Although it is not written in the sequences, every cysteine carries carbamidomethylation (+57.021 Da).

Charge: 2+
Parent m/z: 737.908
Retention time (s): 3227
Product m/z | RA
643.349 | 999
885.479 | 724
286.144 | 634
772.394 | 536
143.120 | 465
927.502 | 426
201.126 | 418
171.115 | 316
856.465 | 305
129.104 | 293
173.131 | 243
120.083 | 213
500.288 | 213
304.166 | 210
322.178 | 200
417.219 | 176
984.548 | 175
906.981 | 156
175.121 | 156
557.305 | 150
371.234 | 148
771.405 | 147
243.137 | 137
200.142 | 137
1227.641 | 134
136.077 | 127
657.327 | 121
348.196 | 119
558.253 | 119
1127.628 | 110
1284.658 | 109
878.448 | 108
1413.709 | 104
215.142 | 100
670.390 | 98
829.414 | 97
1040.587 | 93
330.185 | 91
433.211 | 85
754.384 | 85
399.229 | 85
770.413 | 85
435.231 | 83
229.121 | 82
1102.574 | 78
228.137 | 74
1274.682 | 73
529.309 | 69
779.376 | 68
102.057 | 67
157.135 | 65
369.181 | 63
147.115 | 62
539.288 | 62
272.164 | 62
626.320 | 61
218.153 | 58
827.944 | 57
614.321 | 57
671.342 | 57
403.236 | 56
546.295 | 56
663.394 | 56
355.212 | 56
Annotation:
927.502	y9
201.126	b2
856.465	y8
129.104	y1-H2O
173.131	a2
120.083	immonium F
417.219	b4-H2O
557.305	y5
200.142	y2-H2O
348.196	b3
1127.628	y11
670.390	y6
1040.587	y10
330.185	b3-H2O
435.231	b4
1274.682	y12
102.057	immonium E
147.115	y1
272.164	internal-SIA
218.153	y2
355.212	y3
Possible identities: {"SIFSIAGEITTHAK": "near certain, 99%"}
Elemental formula: C66H107N17O21
Bond coverage: 10 of 13
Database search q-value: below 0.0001
Measured neutral mass: 1473.801 Da
Further peaks fit a co-eluting peptide: GLDISAIKEGNEVIEPLEER (3+), giving b2 171.115, y1 175.121, b3 286.144, y2 304.166, b4 399.229, y3 433.211, y4 546.295, y5 643.349, y6 772.394, y7 885.479, b10 984.548, b12 1227.641, y11 1284.658, y12 1413.709

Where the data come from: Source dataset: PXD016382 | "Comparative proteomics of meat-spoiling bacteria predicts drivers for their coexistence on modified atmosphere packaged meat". The sample: material: bacterial cells; medium: meat simulation medium; time: exponential growth phase. Proteolytic enzyme: trypsin. Instrument: Q Exactive HF-X, HCD.